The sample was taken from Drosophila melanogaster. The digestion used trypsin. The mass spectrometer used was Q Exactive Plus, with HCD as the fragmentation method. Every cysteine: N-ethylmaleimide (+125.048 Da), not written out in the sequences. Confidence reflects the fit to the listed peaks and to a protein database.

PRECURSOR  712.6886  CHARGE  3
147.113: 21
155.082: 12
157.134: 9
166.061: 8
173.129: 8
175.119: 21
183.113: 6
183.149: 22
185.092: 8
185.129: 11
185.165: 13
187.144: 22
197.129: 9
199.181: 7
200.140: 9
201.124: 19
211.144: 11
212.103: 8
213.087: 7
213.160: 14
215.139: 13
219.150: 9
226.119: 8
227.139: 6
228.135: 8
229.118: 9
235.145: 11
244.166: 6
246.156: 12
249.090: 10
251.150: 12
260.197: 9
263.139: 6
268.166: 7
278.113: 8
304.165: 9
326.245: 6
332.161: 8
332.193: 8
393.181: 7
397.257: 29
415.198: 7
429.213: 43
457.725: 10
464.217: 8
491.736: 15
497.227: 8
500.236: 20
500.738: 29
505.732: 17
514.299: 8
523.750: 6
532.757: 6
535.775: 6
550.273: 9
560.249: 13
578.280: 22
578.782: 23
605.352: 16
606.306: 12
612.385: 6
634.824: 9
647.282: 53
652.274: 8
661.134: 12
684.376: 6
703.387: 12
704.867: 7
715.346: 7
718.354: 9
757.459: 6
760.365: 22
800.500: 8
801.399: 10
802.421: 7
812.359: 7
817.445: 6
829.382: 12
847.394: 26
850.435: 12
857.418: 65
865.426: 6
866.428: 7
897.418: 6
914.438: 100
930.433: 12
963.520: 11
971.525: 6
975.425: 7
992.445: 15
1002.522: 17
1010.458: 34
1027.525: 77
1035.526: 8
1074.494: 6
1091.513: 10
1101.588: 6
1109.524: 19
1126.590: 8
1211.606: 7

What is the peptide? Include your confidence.
ETKPNYNYVLGPISCNAK, probability 99%

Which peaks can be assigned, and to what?
y1 +K = 147.113 | y3 +NA = 332.193 | y4 +C = 560.249 | y5 +S = 647.282 | y6 +I = 760.365 | y7 +P = 857.418 | y7++ = 429.213 | y8 +G = 914.438 | y8++ = 457.725 | y9 +L = 1027.525 | y10 +V = 1126.590 | b7 = 847.394 | b8 +Y = 1010.458 | b8++ = 505.732 | b9 +V = 1109.524 | y2-H2O = 200.140 | y2-NH3 = 201.124 | y8-NH3 = 897.418 | b2-H2O = 213.087 | b6-H2O = 715.346 | b7-H2O = 829.382 | b7-H2O++ = 415.198 | b8-H2O = 992.445 | b9-H2O = 1091.513 | int. GP = 155.082 | int. PI-CO = 183.149 | int. VL-CO = 185.165 | int. PI = 211.144 | int. PN = 212.103 | int. VL = 213.160 | int. YV-CO = 235.145 | int. YV = 263.139 | int. LGP = 268.166 | int. NY = 278.113 | int. PNYNY = 652.274